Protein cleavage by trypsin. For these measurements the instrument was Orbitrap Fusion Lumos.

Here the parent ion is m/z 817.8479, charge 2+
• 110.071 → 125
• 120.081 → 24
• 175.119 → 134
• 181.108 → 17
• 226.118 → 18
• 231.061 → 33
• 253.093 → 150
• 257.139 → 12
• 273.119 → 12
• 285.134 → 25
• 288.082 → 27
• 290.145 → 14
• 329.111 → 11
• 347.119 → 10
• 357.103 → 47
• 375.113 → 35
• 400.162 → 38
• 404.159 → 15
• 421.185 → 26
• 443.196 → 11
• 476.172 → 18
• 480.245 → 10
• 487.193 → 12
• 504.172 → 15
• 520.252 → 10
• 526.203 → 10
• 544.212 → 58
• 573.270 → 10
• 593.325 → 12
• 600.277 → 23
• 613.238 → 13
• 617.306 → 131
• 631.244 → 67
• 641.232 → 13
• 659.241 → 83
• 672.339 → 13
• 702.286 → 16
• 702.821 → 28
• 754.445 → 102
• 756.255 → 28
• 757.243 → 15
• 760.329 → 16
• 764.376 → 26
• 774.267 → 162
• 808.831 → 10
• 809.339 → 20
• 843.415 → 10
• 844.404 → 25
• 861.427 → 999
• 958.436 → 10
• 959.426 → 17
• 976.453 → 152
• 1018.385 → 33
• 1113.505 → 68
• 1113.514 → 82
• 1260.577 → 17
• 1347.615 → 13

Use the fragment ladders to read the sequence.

With a charge of 2+, the precursor at m/z 817.8479 amounts to 1633.681 Da as a neutral molecule.

Here is the y series, read from the C-terminus and starting from water plus a proton (19.018):
y1 175.119: +156.101 = R
y2 290.145: +115.026 = D
y3 421.185: +131.040 = M
y4 520.252: +99.067 = V
y5 617.306: +97.054 = P
y6 764.376: +147.070 = F
y7 861.427: +97.051 = P
y8 976.453: +115.026 = D
y9 1113.514: +137.061 = H
y10 1260.577: +147.063 = F
y11 1347.615: +87.038 = S
Last y ion to MH+: 287.07 = a stretch that the mass alone does not identify

b series (read from the N-terminus; start 1.007, a proton):
b2 231.061: +230.054 = tentatively D + D
b3 288.082: +57.021 = G
b4 375.113: +87.031 = S
b6 659.241: +284.128 = a gap consistent with F + H
b7 774.267: +115.026 = D
b9 1018.385: +244.118 = a gap consistent with F + P, or L/I + M

Reading, N- to C-terminus: [230.054]GSFHDPFPVMDR (unresolved stretches are given as masses).

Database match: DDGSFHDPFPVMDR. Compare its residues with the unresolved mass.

230.054 Da is DD, whose residues add up to 230.054.
Whole peptide: calculated 1633.683 Da, measured 1633.681.

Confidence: 99%
Fragment annotation: 110.071 Imm-H; 120.081 Imm-F; 175.119 y1; 231.061 b2; 253.093 int(HD); 257.139 int(FH-CO); 273.119 y2-NH3; 285.134 int(FH); 288.082 b3; 290.145 y2; 347.119 a4; 357.103 b4-H2O; 375.113 b4; 400.162 int(FHD); 404.159 y3-NH3; 421.185 y3; 443.196 int(PVMD); 487.193 int(SFHD); 504.172 b5-H2O; 520.252 y4; 600.277 y5-NH3; 617.306 y5; 631.244 a6; 641.232 b6-H2O; 659.241 b6; 702.821 y12²⁺; 756.255 b7-H2O; 760.329 y13²⁺; 764.376 y6; 774.267 b7; 809.339 parent-NH3²⁺; 843.415 y7-H2O; 844.404 y7-NH3; 861.427 y7; 958.436 y8-H2O; 959.426 y8-NH3; 976.453 y8; 1018.385 b9; 1113.514 y9; 1260.577 y10; 1347.615 y11